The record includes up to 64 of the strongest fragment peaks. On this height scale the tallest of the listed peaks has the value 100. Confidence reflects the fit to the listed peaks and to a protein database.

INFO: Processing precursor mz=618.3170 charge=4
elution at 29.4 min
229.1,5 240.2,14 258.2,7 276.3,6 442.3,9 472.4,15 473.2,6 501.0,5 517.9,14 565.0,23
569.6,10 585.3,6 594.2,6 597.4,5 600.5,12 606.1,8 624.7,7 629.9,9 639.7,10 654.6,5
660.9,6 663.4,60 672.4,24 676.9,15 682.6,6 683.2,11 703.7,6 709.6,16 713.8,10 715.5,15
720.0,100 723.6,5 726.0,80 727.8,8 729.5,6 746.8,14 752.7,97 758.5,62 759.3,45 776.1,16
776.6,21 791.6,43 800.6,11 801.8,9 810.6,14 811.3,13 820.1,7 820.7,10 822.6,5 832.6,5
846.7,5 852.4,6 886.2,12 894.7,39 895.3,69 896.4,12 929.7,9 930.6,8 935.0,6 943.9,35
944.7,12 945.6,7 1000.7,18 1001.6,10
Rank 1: VVEEKPAS[+79.9663]PEPVKAEAEKPVEK (probable)
Mods: phosphorylation on S8; Chemical formula: C106H177N26O39P; Error: -0.6 ppm; Share of listed intensity explained: 27%; Measured neutral mass: 2469.239 Da; Residues whose order the peaks leave open: V1-K5, A7-S8, P9-K13, P19-V20, E21-K22
Peak annotations: 258.2: y(2)-18, 276.3: y(2), 472.4: y(4), 473.2: y(4)+i, 501.0: y(9)^2, 517.9: y(14)^3, 565.0: y(10)^2 or b(10)-18^2, 585.3: b(5), 600.5: y(5), 729.5: y(6), 758.5: y(20)^3 or y(21)-98^3, 776.1: y(14)^2, 800.6: y(7), 810.6: y(15)-98^2, 822.6: b(16)-98^2, 895.3: y(16)^2, 929.7: y(8), 943.9: y(17)^2

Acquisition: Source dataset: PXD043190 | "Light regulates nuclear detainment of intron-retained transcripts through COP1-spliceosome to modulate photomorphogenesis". The sample material stems from Arabidopsis thaliana. Experimental condition: genotype: DCS4 overexpression (Flag tag); treatment: immunoprecipitation bait DCS4 (Flag tag). Digestion enzyme: trypsin. The instrument was Orbitrap Fusion, and the fragmentation method was HCD. Expect fragment mass errors of up to 0.5 m/z.